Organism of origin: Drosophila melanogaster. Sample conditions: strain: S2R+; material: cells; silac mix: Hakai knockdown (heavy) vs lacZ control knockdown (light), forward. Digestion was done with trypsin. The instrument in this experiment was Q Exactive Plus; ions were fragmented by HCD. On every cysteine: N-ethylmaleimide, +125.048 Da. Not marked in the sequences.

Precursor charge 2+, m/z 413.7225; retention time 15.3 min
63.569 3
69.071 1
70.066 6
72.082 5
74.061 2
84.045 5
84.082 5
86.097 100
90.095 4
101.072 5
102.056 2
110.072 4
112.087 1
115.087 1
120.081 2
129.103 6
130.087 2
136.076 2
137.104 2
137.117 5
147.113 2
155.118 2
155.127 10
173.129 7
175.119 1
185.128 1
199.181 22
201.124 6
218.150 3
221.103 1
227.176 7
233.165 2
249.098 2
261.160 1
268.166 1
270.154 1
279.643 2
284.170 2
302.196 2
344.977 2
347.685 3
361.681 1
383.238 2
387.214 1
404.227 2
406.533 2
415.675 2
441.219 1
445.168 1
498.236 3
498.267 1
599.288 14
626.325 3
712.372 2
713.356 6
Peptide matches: {"LSQDVEK(+8)": "85%"}
Modified residues: a heavy SILAC label on K7 | Molecular formula: C28[13C]6H59N7[15N]2O14 | Calculated monoisotopic mass: 825.4323 Da | Mass error: -2.3 ppm | Explained intensity: 55% | Cleavages seen: 6 of 6 | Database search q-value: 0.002 | Protein's organism: Drosophila melanogaster | Precursor neutral mass: 825.430 Da | Order not fixed by the main ion series: none
Peak labels:
ion	m/z
imm(V)	72.08
imm(E-H2O)	84.05
imm(L/I)	86.10
imm(Q)	101.07
imm(E)	102.06
y1-H2O	137.12
y1	155.13
a2	173.13
b2	201.12
y2	284.17
y3	383.24
y4	498.27
y5	626.33
y6	713.36